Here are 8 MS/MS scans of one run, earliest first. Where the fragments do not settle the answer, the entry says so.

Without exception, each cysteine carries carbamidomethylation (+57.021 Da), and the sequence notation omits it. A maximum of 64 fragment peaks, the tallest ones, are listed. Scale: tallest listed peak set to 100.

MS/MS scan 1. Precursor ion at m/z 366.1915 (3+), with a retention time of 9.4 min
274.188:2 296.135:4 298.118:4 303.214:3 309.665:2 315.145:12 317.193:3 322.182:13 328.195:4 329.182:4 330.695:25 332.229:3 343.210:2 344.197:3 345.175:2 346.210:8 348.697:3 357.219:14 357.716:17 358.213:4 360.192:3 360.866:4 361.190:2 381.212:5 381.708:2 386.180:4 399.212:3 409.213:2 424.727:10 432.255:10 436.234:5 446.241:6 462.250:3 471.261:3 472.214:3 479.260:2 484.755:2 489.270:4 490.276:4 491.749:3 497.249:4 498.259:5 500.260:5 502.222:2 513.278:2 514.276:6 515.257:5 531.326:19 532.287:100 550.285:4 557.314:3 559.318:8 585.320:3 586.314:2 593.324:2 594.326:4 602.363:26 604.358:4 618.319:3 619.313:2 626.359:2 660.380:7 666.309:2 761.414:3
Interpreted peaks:
y4+ 462.250
y8+ 761.414
y8++ 381.212
y9++ +S 424.727
y10++ +F 498.259
p-H2O+++ 360.192
Suggested sequence: TFSGGGKDLSK
Probability: 90%
Calculated mass: 1095.5560 Da
Matched intensity: 7%
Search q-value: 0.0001

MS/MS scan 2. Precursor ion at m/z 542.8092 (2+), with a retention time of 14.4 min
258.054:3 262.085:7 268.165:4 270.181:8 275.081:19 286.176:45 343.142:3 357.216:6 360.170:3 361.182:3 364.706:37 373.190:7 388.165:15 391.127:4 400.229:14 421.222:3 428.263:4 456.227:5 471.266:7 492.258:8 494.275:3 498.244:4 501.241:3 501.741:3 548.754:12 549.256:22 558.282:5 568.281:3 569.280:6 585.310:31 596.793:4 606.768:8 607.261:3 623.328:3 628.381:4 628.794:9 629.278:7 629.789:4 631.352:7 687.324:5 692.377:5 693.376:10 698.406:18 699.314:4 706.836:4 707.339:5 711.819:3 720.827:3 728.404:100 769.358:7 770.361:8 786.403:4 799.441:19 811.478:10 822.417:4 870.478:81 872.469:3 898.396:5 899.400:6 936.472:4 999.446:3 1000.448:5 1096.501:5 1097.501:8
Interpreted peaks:
y6+ 631.352
y7+ +P 728.404
y7++ 364.706
y8+ +A 799.441
y9+ +A 870.478
b3+ +TIA 286.176
b4+ +A 357.216
b3-H2O+ 268.165
Suggested sequence: TIAAPGSQLAR
Probability: 90%
Calculated mass: 1083.6037 Da
Matched intensity: 44%
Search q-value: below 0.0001
Apparently also in the isolation window: M[Oxidation]NESIAM[Oxidation]VR (2+), giving b2+ 262.085, b3+ 391.127, y3+ 421.222, y4+ 492.258, y6+ 692.377

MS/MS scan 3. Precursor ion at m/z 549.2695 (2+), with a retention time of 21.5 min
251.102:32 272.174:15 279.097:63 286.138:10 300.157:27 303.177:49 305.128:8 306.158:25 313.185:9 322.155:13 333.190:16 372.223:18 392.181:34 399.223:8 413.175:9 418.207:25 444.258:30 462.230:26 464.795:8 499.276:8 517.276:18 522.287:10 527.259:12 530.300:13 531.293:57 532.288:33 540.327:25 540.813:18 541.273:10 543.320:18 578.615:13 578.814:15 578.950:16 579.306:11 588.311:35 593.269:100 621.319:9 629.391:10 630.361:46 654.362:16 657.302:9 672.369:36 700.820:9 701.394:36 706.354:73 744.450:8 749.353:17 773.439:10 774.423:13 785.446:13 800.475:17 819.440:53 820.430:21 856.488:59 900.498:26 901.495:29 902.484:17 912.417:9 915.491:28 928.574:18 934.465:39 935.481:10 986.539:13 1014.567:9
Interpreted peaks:
y3+ +SAR 333.190
y4+ +E 462.230
y5+ +M 593.269
y6+ +L 706.354
y7+ +L 819.440
y8+ +D 934.465
b2+ +YD 279.097
b3+ +L 392.181
a2+ 251.102
Suggested sequence: YDLLMESAR
Probability: 99%
Calculated mass: 1096.5223 Da
Matched intensity: 29%
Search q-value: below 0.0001

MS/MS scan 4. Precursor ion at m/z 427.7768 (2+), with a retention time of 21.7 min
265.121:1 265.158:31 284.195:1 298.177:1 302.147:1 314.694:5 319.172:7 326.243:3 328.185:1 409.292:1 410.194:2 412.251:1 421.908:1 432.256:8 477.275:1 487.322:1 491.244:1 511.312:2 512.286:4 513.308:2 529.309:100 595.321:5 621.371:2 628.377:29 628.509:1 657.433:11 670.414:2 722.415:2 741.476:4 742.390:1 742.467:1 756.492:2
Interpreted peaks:
y3+ +SGR 319.172
y4+ +L 432.256
y5+ +P 529.309
y5++ 265.158
y6+ +V 628.377
y6++ 314.694
b3+ +LLV 326.243
y3-NH3+ 302.147
y5-NH3+ 512.286
internal PLS 298.177
Suggested sequence: LLVPLSGR
Probability: 99%
Calculated mass: 853.5385 Da
Matched intensity: 80%
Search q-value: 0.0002

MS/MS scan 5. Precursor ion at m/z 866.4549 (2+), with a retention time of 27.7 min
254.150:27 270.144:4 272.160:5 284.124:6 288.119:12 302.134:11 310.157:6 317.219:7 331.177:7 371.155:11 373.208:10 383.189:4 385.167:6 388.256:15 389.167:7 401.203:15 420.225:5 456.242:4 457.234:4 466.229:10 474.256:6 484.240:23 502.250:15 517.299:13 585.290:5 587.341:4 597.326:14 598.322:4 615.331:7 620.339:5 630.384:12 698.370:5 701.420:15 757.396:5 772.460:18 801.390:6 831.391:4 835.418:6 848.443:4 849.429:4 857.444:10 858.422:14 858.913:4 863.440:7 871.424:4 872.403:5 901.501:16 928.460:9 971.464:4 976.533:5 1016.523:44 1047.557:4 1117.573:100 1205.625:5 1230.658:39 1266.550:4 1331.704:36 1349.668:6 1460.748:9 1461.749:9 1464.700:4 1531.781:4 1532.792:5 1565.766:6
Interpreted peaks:
y3+ +AVK 317.219
y4+ +A 388.256
y5+ +E 517.299
y6+ +L 630.384
y7+ +A 701.420
y8+ +A 772.460
y9+ +E 901.501
y10+ +D 1016.523
y11+ +T 1117.573
y12+ +L 1230.658
y13+ +T 1331.704
y14+ +E 1460.748
y15+ +A 1531.781
b3+ +LSA 272.160
b4+ +E 401.203
b5+ +T 502.250
b6+ +L 615.331
y15-H2O++ 757.396
b3-H2O+ 254.150
b4-H2O+ 383.189
b5-H2O+ 484.240
b6-H2O+ 597.326
b7-H2O+ 698.370
a4+ 373.208
a5+ 474.256
a6+ 587.341
p-H2O++ 857.444
internal AET-H2O 284.124
internal SAE 288.119
internal AET 302.134
internal SAET 389.167
y14+ isotope 1461.749
y15+ isotope 1532.792
Suggested sequence: LSAETLTDEAALEAAVK
Probability: 99%
Calculated mass: 1730.8938 Da
Matched intensity: 75%
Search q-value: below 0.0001

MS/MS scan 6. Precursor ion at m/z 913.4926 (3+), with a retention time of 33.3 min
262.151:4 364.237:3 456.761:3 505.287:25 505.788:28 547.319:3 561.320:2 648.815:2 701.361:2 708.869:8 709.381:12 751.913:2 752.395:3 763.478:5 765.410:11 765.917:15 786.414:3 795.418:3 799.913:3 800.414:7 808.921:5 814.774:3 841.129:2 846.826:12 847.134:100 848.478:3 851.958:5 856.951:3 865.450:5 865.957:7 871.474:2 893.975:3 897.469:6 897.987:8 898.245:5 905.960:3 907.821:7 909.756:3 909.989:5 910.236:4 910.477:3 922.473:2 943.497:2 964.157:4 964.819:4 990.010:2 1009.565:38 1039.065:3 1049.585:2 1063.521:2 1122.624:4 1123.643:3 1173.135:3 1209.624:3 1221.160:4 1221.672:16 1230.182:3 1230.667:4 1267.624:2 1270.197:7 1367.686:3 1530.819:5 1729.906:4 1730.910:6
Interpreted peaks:
y8++ 456.761
y9+ +P 1009.565
y9++ 505.287
y21++ 1221.160
b14++ 808.921
b15+ +I 1729.906
b15++ 865.450
b14-H2O++ 799.913
b14-NH3++ 800.414
b15-NH3++ 856.951
p-NH3+++ 907.821
internal LHI 364.237
internal PTFQQV 701.361
y9++ isotope 505.788
b15++ isotope 865.957
b15+ isotope 1730.910
Suggested sequence: EAPPTFQQVRPDLHIPPEIEAVVR
Probability: 60%

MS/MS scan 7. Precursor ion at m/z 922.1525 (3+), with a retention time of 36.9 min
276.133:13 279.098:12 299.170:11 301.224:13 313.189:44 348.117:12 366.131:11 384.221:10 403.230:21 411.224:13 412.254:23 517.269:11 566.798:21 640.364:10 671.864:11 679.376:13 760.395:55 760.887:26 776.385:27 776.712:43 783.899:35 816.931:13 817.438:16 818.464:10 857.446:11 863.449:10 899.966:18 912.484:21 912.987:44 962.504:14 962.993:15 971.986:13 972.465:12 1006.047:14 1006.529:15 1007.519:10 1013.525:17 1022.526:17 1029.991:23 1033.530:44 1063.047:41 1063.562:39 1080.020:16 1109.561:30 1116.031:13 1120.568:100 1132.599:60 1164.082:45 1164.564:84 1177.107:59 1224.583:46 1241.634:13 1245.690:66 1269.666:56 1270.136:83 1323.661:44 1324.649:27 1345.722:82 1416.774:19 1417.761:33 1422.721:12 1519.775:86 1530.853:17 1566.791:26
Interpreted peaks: no assignments
Suggested sequence: no peptide assigned

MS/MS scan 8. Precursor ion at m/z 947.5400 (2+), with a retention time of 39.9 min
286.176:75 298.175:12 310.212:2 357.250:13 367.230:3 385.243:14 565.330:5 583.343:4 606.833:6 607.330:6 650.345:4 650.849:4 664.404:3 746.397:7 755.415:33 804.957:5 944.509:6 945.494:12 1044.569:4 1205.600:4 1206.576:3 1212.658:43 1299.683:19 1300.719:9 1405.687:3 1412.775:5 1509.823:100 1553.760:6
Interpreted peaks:
y9+ 945.494
y10+ +V 1044.569
y12+ +PA 1212.658
y12++ 606.833
y13+ +S 1299.683
y13++ 650.345
y14+ +L 1412.775
y15+ +P 1509.823
y15++ 755.415
y16++ +V 804.957
b3+ +TLA 286.176
b4+ +V 385.243
b4-H2O+ 367.230
b7-H2O+ 664.404
a4+ 357.250
internal PLS 298.175
internal VPL 310.212
internal PLSPAV 565.330
y12++ isotope 607.330
y13++ isotope 650.849
Suggested sequence: TLAVPLSPAVSEALEAVAR
Probability: 90%
Calculated mass: 1893.0571 Da
Matched intensity: 90%
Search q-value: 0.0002

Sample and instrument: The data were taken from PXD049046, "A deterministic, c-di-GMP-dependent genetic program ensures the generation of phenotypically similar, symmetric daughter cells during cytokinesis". The sample derives from Myxococcus xanthus. Cells with biotin 100 µM and cephalexin 35 µg/ml for 4 h; RIPA lysis, streptavidin bead enrichment, on-bead trypsin digest, C18 desalting; nanoLC C18 40 min gradient, Orbitrap Exploris 480, data-dependent acquisition. Conditions of this sample: material: cells; treatment: biotin 100 µM and cephalexin 35 µg/ml; time: 4 h; medium: 1% CTT liquid medium; extract: streptavidin enrichment of biotinylated proteins, on-bead tryptic digest. Proteins were proteolysed with trypsin. Instrument: Orbitrap Exploris 480 (fragmentation by HCD).